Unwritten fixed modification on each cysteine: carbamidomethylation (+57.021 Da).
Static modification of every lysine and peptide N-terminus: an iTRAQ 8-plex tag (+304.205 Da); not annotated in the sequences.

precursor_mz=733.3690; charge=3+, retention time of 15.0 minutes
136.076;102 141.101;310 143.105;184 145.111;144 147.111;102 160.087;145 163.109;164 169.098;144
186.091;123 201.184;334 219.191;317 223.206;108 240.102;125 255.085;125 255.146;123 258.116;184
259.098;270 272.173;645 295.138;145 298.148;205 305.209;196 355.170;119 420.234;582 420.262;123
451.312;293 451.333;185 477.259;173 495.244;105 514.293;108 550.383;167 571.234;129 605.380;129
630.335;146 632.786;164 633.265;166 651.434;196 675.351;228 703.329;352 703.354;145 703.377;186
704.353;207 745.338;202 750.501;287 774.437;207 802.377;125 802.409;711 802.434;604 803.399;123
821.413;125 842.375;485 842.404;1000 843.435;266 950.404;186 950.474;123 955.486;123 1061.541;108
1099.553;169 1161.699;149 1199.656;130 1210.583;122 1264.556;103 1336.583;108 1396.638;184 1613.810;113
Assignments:
255.146 → y2-NH3
272.173 → y2
305.209 → cleaved tag
420.234 → b1
477.259 → b2
571.234 → int(PSQEE)
703.354 → b4
745.338 → y6
802.434 → b5
842.404 → y7
955.486 → y8
1099.553 → b8
1210.583 → y11-H2O
Suggested sequence: N(deam)GPEVPAEGSLPSQEEPR (confidence 0.99)
Mods: deamidation on N1
Calculated mass: 2197.0806 Da
Mass error: +2.1 ppm
Cleavages seen: 9 of 17
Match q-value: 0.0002
Precursor neutral mass: 2197.085 Da

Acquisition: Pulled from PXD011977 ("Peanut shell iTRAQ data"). The analysed material came from Arachis hypogaea. Sample details: run type: fraction series; material: shell; extract: high-pH reversed-phase peptide fraction; itraq channels: mixed treatment conditions. Digested with trypsin. Instrument for these spectra: TripleTOF 5600.